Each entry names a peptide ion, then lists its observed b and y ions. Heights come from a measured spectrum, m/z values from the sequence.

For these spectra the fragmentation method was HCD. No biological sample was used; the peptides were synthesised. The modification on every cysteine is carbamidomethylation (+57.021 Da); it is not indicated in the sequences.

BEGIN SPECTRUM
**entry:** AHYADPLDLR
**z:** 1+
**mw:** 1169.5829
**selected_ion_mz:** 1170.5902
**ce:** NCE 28
175.1190=30 = y1
209.1033=20 = b2
288.2030=520 = y2
372.1666=20 = b3
403.2299=10 = y3
443.2037=10 = b4
558.2307=60 = b5
613.3668=1000 = y5
883.3945=60 = b8
996.4785=40 = b9
END SPECTRUM

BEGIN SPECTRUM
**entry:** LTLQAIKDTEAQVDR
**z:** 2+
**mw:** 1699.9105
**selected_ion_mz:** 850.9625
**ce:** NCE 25
175.1190=667 = y1
527.3188=333 = b5
588.3100=333 = y5
743.8966=667 = y13^2+
818.4003=333 = y7
933.4272=667 = y8
1061.5222=1000 = y9
1174.6062=667 = y10
1245.6433=667 = y11
END SPECTRUM

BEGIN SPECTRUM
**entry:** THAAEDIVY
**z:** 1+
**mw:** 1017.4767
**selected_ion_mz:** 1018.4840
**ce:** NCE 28
239.1139=360 = b2
310.1510=340 = b3
381.1881=210 = b4
510.2307=300 = b5
625.2576=880 = b6
738.3417=1000 = b7
837.4101=740 = b8
END SPECTRUM

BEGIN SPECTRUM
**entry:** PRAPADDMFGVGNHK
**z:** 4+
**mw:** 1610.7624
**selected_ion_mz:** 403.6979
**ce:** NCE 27
147.1128=70 = y1
163.1028=60 = b3^2+
211.6292=130 = b4^2+
228.1217=70 = y4^2+
247.1477=190 = b5^2+
254.1611=200 = b2
277.6559=110 = y5^2+
284.1717=160 = y2
304.6612=240 = b6^2+
306.1666=170 = y6^2+
325.1983=460 = b3
362.1747=760 = b7^2+
379.7008=320 = y7^2+
398.2146=60 = y3
427.6949=230 = b8^2+
429.8644=30 = y12^3+
445.2211=130 = y8^2+
455.2361=950 = y4
493.2881=220 = b5
501.2291=40 = b9^2+
502.7346=140 = y9^2+
505.5771=30 = y14^3+
529.7398=130 = b10^2+
554.3045=250 = y5
560.2480=220 = y10^2+
595.7666=80 = y11^2+
608.3151=160 = b6
611.3260=950 = y6
723.3420=1000 = b7
758.3944=300 = y7
854.3825=360 = b8
889.4349=30 = y8
1058.4724=30 = b10
END SPECTRUM

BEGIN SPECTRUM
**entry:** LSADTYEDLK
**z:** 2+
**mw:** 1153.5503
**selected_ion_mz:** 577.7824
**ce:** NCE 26
147.1128=80 = y1
201.1234=540 = b2
260.1969=170 = y2
272.1605=20 = b3
375.2238=60 = y3
387.1874=70 = b4
477.7244=20 = y8^2+
488.2351=30 = b5
504.2664=80 = y4
521.2404=40 = y9^2+
667.3297=160 = y5
768.3774=280 = y6
883.4044=410 = y7
895.3680=40 = b8
954.4415=1000 = y8
1041.4735=740 = y9
END SPECTRUM

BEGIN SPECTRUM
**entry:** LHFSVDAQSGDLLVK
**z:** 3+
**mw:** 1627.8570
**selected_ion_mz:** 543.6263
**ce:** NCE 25
147.1128=100 = y1
246.1812=70 = y2
251.1503=160 = b2
350.1767=100 = b6^2+
359.2653=40 = y3
366.2185=80 = y7^2+
385.6952=340 = b7^2+
398.2187=80 = b3
430.2478=50 = y8^2+
449.7245=70 = b8^2+
465.7664=10 = y9^2+
472.3493=60 = y4
485.2507=80 = b4
493.2405=60 = b9^2+
584.3191=110 = b5
587.3763=60 = y5
635.8068=20 = b12^2+
644.3978=420 = y6
692.3488=10 = b13^2+
699.3461=540 = b6
731.4298=1000 = y7
770.3832=310 = b7
859.4883=80 = y8
898.4418=80 = b8
930.5255=30 = y9
END SPECTRUM

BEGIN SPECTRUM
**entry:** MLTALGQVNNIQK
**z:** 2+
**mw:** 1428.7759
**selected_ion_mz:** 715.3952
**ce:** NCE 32
147.1128=70 = y1
245.1318=320 = b2
275.1714=110 = y2
346.1795=210 = b3
388.2554=60 = y3
417.2166=170 = b4
502.2984=150 = y4
507.2906=40 = y9^2+
530.3007=40 = b5
587.3221=10 = b6
616.3413=230 = y5
715.4097=260 = y6
814.4492=10 = b8
843.4683=110 = y7
900.4897=1000 = y8
1013.5738=380 = y9
1084.6110=220 = y10
1185.6586=270 = y11
1298.7427=20 = y12
END SPECTRUM

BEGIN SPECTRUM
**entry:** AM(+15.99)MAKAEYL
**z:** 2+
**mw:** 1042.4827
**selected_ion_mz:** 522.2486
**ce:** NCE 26
132.1019=380 = y1
219.0798=420 = b2
295.1652=350 = y2
350.1203=130 = b3
375.1697=70 = b7^2+
421.1574=70 = b4
424.2078=20 = y3
456.7013=110 = b8^2+
486.7301=140 = y8^2+
495.2449=20 = y4
549.2524=20 = b5
620.2895=50 = b6
623.3399=150 = y5
749.3320=570 = b7
825.4175=1000 = y7
912.3954=410 = b8
972.4529=20 = y8
END SPECTRUM

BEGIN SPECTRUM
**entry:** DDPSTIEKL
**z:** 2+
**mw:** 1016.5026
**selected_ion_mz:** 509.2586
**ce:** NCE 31
132.1019=40 = y1
231.0612=150 = b2
260.1969=90 = y2
389.2395=70 = y3
394.2316=1000 = y7^2+
451.7451=10 = y8^2+
502.3235=50 = y4
603.3712=100 = y5
690.4033=140 = y6
787.4560=260 = y7
END SPECTRUM

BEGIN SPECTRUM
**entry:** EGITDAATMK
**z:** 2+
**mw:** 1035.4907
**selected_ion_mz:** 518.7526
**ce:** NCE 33
147.1128=150 = y1
187.0713=230 = b2
278.1533=190 = y2
300.1554=40 = b3
369.1786=80 = y7^2+
379.2010=250 = y3
401.2031=20 = b4
425.7206=10 = y8^2+
450.2381=190 = y4
521.2752=510 = y5
587.2672=10 = b6
636.3021=670 = y6
737.3498=1000 = y7
850.4339=70 = y8
907.4553=70 = y9
END SPECTRUM